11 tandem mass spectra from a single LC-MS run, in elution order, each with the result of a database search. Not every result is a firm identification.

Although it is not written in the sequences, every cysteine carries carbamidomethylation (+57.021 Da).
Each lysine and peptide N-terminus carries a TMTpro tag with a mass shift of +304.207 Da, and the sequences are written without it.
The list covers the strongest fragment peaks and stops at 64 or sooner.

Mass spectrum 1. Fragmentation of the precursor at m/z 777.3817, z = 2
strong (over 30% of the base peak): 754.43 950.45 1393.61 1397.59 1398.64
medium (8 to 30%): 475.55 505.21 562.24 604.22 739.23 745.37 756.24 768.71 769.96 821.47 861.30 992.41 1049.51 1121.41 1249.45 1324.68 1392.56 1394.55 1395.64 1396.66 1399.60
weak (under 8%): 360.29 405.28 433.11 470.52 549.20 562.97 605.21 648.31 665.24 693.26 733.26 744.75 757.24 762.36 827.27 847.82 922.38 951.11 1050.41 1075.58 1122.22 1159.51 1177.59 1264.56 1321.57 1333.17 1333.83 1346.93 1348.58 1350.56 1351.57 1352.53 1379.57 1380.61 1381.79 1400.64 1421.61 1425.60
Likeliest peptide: QEMQEVQSS[Formyl]R
Estimated probability: 0.75
Other candidates: QEMQEVQS[Formyl]SR (confidence 0.10)
The peaks do not settle the modification site.
Marked peaks (first sequence):
ion	m/z
b(5)	950.45
y(9)	1121.41
b(6)	1049.51
b(2)	562.24
y(8)	992.41
b(4)	821.47
y(7)	861.30
y(5)	604.22
y(4)	505.21
b(3)	693.26
b(1)	433.11
b(7)	1177.59
a(5)	922.38
y(6)	733.26
b(6) isotope	1050.41
b(9)	1379.57
y(5) isotope	605.21
a(1)	405.28
b(8)	1264.56
y(9) isotope	1122.22
a(3)	665.24
b(7)-H2O	1159.51

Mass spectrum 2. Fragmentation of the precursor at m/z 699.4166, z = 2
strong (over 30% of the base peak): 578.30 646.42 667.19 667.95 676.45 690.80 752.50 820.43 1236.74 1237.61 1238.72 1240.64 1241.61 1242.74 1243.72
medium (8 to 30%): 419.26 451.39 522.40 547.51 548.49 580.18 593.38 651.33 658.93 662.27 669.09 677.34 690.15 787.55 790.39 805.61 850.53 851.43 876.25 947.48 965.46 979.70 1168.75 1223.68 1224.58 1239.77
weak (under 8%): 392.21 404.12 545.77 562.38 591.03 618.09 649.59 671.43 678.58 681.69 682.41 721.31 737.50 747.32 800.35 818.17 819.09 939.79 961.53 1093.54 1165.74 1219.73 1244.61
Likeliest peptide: SADVQAAK
Estimated probability: 0.99
Precursor error: +1.1 ppm
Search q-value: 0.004
Cleavage: one end was not made by the enzyme
Residues the ladder does not order: A2-D3
Marked peaks:
ion	m/z
y(5)	820.43
b(3)	578.30
prec-H2O++	690.80
y(1)	451.39
b(7)	947.48
y(2)	522.40
y(3)	593.38
y(4)	721.31
b(1)	392.21

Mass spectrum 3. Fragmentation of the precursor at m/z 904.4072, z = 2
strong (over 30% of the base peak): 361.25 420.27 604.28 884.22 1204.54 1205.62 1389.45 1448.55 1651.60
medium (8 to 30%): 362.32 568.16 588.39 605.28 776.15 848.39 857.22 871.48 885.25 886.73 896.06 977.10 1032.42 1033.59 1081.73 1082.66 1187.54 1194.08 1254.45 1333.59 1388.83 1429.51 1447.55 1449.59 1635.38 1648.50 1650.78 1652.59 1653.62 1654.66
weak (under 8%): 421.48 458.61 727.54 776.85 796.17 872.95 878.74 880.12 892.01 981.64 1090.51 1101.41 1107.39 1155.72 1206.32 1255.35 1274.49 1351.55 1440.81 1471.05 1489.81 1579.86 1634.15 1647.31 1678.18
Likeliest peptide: DGSYSAFGDQN[Deamidated]GER
Estimated probability: 0.90
Other candidates: DGSYSAFGDQ[Deamidated]NGER (confidence 0.05)
The peaks do not settle the modification site.
Precursor error: +1.0 ppm
Residues the ladder does not order: G2-Y4, S5-F7, G8-D9, Q10-N11, G12-R14
Marked peaks (first sequence):
ion	m/z
y(5)	604.28
y(3)	361.25
b(9)	1204.54
b(1)	420.27
b(11)	1447.55
y(5) isotope	605.28
b(7)	1032.42
b(11)-H2O	1429.51
y(7)	776.15
y(3) isotope	362.32
b(4)	727.54

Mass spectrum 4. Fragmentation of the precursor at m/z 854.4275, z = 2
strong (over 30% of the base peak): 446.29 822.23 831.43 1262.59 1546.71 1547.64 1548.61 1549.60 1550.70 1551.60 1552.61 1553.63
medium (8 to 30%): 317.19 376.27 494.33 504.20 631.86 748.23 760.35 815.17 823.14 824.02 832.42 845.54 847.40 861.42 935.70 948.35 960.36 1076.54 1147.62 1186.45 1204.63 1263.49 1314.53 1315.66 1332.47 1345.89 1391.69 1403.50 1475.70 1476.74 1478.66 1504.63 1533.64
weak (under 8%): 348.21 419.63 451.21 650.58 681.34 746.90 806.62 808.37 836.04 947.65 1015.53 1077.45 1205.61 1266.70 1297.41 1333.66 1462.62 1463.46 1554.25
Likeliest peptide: AQS[Formyl]ELSGAADEAAR
Estimated probability: 0.85
Precursor error: +0.5 ppm
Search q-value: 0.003
Residues the ladder does not order: S3-E4, G7-A8
Marked peaks:
ion	m/z
b(10)	1262.59
y(4)	446.29
b(13)	1533.64
y(13)	1332.47
b(1)	376.27
y(12)	1204.63
b(2)	504.20
b(9)	1147.62
b(5)	861.42
b(4)	748.23
b(11)	1391.69
b(8)	1076.54
b(10) isotope	1263.49
y(10)	960.36
b(6)	948.35
prec-H2O++	845.54
y(13)-H2O	1314.53
y(9)	847.40
y(12)-H2O	1186.45
y(8)	760.35
y(3)	317.19
b(12)	1462.62
b(8) isotope	1077.45
y(13) isotope	1333.66
a(1)	348.21
y(12) isotope	1205.61
b(12) isotope	1463.46

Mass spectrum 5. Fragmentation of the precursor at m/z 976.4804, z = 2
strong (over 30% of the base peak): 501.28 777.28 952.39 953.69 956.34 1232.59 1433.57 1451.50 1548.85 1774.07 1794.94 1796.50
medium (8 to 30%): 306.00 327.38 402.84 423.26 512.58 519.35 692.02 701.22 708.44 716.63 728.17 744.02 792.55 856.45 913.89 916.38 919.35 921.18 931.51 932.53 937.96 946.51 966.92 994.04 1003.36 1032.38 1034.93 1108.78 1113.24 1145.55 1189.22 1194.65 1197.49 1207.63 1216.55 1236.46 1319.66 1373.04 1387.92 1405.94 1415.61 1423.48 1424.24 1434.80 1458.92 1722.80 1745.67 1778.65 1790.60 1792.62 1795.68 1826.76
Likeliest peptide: VDNSSLTGES[Formyl]EPQTR
Estimated probability: 0.85
Precursor error: +0.4 ppm
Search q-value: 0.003
Residues the ladder does not order: V1-D2, G8-E9, S10-E11, P12-R15
Marked peaks:
ion	m/z
y(13)	1433.57
y(4)	501.28
y(14) or b(12)	1548.85
b(11)	1451.50
y(11)	1232.59
y(9)	1032.38
y(12)	1319.66
b(2)	519.35
y(13)-H2O	1415.61
y(7)-H2O	856.45
b(9)	1207.63
y(8)	931.51
y(10)	1145.55

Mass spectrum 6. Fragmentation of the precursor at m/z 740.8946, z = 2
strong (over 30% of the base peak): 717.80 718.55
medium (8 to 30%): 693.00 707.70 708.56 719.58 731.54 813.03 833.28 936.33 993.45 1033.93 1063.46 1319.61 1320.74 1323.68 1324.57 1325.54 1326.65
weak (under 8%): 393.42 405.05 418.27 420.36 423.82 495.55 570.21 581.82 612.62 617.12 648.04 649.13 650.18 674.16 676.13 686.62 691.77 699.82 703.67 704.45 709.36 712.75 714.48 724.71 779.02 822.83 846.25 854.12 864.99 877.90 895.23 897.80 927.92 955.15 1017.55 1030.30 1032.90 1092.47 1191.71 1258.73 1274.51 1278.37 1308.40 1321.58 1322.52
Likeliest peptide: ITESEEVVS[Formyl]R
Estimated probability: 0.85
Precursor error: +0.3 ppm
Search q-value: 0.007
Residues the ladder does not order: T2-E3, S4-E6, S9-R10
Marked peaks:
ion	m/z
y(9)	1063.46
b(6)	993.45
y(7)	833.28
b(7)	1092.47
b(8)	1191.71
b(1)	418.27

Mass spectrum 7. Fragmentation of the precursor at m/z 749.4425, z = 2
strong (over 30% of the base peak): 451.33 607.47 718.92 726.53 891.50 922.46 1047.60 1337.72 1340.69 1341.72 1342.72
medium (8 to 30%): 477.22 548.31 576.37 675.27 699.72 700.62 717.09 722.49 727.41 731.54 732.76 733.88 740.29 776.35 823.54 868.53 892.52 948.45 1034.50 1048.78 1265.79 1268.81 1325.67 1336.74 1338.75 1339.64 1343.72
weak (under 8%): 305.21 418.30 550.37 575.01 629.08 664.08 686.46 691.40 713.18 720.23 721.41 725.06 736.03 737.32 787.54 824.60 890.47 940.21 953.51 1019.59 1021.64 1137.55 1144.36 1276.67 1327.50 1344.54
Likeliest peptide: S[Formyl]GVVTDGVK
Estimated probability: 0.90
Precursor error: +0.6 ppm
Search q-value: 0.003
Residues the ladder does not order: S1-G2
Marked peaks:
ion	m/z
y(3)	607.47
b(6)	891.50
y(1)	451.33
b(8)	1047.60
y(6)	922.46
prec-H2O++	740.29
y(5)	823.54
b(3)	576.37
b(7)	948.45
y(4)	722.49
b(6) isotope	892.52
a(3)	548.31
b(2)	477.22
b(8) isotope	1048.78
b(5)	776.35
a(8)	1019.59
y(5) isotope	824.60
y(2)	550.37
y(7)	1021.64

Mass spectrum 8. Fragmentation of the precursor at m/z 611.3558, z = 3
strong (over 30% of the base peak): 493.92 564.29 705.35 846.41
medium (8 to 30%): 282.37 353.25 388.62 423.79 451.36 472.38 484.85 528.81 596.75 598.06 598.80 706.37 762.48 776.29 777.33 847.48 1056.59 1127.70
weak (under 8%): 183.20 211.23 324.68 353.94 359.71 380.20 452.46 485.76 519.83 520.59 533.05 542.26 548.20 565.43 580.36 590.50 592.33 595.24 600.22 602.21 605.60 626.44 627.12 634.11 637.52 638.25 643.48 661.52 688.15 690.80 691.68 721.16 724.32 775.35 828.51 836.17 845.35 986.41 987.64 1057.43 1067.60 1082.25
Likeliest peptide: LDQGGAPLAGT[Dehydrated]NK
Estimated probability: 0.90
Precursor error: +0.4 ppm
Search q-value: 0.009
Residues the ladder does not order: L1-Q3, G10-N12
Marked peaks:
ion	m/z
y(7)++	493.92
b(6)	846.41
y(4)	705.35
b(9)++	564.29
y(5)++ or b(5)++	388.62
b(6) isotope	847.48
b(8)++	528.81
y(4) isotope	706.37
y(5)	776.29
y(4)++	353.25
b(7)++	472.38
b(6)++	423.79
y(1)	451.36
y(7)-H2O++	484.85
b(9)	1127.70
b(8)	1056.59
y(5) isotope	777.33
y(7)	986.41
b(5)	775.35
b(3)	661.52
y(1) isotope	452.46

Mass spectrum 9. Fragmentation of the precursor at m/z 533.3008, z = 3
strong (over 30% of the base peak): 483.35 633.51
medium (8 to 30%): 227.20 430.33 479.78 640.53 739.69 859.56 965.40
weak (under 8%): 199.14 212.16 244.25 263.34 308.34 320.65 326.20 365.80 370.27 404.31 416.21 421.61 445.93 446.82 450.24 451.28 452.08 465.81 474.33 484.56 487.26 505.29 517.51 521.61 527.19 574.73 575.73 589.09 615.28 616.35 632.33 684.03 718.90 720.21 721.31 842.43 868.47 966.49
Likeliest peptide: VTQPEVDT[Dehydrated]PLGR
Estimated probability: 0.65
Other candidates: VTQPEVD[Dehydrated]TPLGR (confidence 0.15)
The peaks do not settle the modification site.
Marked peaks (first sequence):
ion	m/z
y(9)++	483.35
b(3)	633.51
y(6)	640.53
y(7)	739.69
b(5)++	430.33
y(9)	965.40
b(6)++	479.78
b(5)	859.56
b(1)	404.31
y(9)-H2O++	474.33
y(7)++	370.27
y(9) isotope	966.49
b(2)	505.29
y(5)++	263.34
y(6)++	320.65
y(8)	868.47
b(10)++	684.03

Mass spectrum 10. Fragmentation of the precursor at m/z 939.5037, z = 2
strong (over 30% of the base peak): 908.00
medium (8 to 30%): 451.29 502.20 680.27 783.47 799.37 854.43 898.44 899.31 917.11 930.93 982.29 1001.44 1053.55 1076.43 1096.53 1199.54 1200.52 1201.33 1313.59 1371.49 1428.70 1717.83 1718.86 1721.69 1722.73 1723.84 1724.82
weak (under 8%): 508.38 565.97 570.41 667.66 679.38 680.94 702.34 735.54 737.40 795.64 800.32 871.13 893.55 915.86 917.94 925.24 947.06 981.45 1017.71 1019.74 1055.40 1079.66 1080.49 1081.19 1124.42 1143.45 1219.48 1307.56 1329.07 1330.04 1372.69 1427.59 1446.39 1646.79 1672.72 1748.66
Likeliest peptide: YS[Formyl]TDVSVDEVK
Estimated probability: 0.20
Other candidates: YST[Formyl]DVSVDEVK (confidence 0.15)
The peaks do not settle the modification site.
Marked peaks (first sequence):
ion	m/z
b(4)	799.37
y(1)	451.29
b(8)	1199.54
b(5)	898.44
b(4) isotope	800.32
y(7)	1079.66
y(3)	679.38
b(10)	1427.59
y(5)	893.55
y(7) isotope	1080.49

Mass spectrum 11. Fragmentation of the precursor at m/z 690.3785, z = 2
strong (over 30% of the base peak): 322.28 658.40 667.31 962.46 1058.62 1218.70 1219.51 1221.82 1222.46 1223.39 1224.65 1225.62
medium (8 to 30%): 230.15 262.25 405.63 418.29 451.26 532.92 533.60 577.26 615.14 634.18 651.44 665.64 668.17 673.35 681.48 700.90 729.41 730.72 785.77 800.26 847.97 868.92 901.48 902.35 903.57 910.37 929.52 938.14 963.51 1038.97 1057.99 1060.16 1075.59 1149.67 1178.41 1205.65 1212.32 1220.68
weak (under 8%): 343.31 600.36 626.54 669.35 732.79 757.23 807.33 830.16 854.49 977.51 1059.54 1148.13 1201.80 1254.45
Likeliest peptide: LS[Formyl]PVAEEFR
Estimated probability: 0.90
Precursor error: +0.5 ppm
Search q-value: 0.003
Residues the ladder does not order: S2-V4, A5-E6
Marked peaks:
ion	m/z
b(7)	1058.62
y(2)	322.28
y(8)	962.46
y(3)	451.26
b(6)	929.52
y(5)	651.44
prec-H2O++	681.48
b(4)	729.41
b(8)	1205.65
b(1)	418.29
y(8) isotope	963.51
b(7) isotope	1059.54

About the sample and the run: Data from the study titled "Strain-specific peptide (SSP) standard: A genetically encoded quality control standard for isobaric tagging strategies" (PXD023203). The sample originates from Mus musculus. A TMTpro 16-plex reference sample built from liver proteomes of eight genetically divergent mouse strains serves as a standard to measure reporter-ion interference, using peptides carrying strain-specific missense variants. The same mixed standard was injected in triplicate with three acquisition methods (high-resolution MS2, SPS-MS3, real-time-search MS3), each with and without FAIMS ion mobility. Recorded for this sample: material: liver; mixed channels: liver from 8 mouse strains (129S1/SvImJ, A/J, C57BL/6J, CAST/EiJ, NOD/ShiLtJ, NZO/HlLtJ, PWK/PhJ, WSB/EiJ). Enzymatic digestion was performed using trypsin. Acquisition details: instrument Orbitrap Eclipse, fragmentation CID. The fragment scans are low resolution (about ±0.5 m/z).